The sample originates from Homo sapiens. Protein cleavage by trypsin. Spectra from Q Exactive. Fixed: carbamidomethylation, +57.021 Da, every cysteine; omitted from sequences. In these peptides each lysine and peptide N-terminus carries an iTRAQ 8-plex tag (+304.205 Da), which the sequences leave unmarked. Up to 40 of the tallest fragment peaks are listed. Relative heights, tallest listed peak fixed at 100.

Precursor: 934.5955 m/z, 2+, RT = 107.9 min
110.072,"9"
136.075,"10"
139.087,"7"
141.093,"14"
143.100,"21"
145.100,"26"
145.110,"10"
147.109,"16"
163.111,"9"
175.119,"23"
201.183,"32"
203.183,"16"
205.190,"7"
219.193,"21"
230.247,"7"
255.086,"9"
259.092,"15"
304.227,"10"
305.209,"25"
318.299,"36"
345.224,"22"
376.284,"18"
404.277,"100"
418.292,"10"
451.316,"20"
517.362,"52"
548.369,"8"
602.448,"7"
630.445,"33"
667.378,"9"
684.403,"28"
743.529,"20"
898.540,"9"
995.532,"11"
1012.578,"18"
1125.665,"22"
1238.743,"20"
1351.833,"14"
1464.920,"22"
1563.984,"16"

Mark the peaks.
y1 +R 175.119, y3 +GL 345.224, y6 +PLE 684.403, y8 +TI 898.540, y9 +N 1012.578, y10 +L 1125.665, y11 +L 1238.743, y12 +L 1351.833, y13 +L 1464.920, b1 +V 404.277, b2 +L 517.362, b3 +L 630.445, b4 +L 743.529, y6-17 667.378, y9-17 995.532, b12-17 1563.984, a1 376.284, a3 602.448

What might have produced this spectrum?
VLLLLNTIPLEGLR (99%)